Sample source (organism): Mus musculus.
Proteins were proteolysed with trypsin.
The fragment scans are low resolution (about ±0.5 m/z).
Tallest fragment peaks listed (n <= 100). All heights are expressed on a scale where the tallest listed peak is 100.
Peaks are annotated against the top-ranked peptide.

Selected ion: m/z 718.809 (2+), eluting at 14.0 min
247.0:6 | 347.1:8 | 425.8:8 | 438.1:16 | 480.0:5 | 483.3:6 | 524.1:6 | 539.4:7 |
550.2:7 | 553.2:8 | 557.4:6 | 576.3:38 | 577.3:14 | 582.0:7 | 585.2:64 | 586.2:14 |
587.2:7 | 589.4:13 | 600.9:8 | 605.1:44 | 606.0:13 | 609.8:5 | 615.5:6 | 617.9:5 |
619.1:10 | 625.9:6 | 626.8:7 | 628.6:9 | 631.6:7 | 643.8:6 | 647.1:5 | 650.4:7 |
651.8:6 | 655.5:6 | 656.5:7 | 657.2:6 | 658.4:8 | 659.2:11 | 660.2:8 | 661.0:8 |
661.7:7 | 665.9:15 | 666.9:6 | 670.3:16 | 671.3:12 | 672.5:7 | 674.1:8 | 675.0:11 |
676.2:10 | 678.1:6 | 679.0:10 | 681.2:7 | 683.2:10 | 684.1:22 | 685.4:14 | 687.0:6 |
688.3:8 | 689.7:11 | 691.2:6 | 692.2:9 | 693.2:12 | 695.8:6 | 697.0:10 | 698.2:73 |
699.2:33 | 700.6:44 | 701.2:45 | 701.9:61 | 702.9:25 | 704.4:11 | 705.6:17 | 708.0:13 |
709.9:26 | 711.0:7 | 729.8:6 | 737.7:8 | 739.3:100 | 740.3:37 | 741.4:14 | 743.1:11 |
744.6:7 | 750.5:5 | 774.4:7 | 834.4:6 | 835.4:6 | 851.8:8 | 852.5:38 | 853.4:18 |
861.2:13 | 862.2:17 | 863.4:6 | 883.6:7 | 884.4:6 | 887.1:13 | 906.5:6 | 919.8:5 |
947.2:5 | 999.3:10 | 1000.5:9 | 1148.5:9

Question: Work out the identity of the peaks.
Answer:
m/z 247.0: a2
m/z 347.1: y3
m/z 438.1: b3
m/z 557.4: a4
m/z 576.3: y5
m/z 577.3: y5+i
m/z 585.2: b4
m/z 586.2: b4+i
m/z 681.2: b5-NH3
m/z 698.2: b5
m/z 699.2: b5+i
m/z 709.9: p-H2O(2+)
m/z 739.3: y6
m/z 740.3: y6+i
m/z 834.4: y7-H2O
m/z 852.5: y7
m/z 853.4: y7+i
m/z 861.2: b6
m/z 999.3: y8

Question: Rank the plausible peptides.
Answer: {"[-17.0265]-QYYFIYDNGDR": 0.99}

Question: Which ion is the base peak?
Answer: The identity of the m/z 739.3 peak is y6: the last 6 residues (YDNGDR), charge 1+.

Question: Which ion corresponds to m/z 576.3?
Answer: m/z 576.3 = y5; the last 5 residues (DNGDR), charge 1+.

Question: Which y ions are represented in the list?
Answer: y3, y5, y6, y7 and y8.

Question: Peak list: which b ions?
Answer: b3, b4, b5 and b6.